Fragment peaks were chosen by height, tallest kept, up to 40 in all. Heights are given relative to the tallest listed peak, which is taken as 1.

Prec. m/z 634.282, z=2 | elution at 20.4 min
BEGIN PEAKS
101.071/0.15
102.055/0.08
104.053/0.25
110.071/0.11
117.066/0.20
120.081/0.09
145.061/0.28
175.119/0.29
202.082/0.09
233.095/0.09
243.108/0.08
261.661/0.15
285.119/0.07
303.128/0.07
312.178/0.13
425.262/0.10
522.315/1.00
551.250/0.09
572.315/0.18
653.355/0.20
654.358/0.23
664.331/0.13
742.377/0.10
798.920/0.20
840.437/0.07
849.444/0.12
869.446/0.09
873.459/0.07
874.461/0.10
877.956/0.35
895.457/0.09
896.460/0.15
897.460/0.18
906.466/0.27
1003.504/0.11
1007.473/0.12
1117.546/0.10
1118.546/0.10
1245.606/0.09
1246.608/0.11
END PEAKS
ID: MEDDIIC(+71.04)TEK
Estimated probability: 35%
Measured neutral mass: 1266.549 Da
Fragment matches: imm(M) 104.05; y5 664.33; y8 1007.47; a2 233.10; y4 551.25; imm(E) 102.06

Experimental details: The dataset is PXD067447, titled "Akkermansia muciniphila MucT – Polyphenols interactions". The sample material stems from Akkermansia muciniphila ATCC BAA-835. Sample conditions: strain: MucT (ATCC BAA-835); material: cells; medium: basal medium; treatment: vehicle control; time: 12 h. The proteins underwent trypsin digestion. Instrument used: Orbitrap Exploris 480. Fragmentation used: HCD.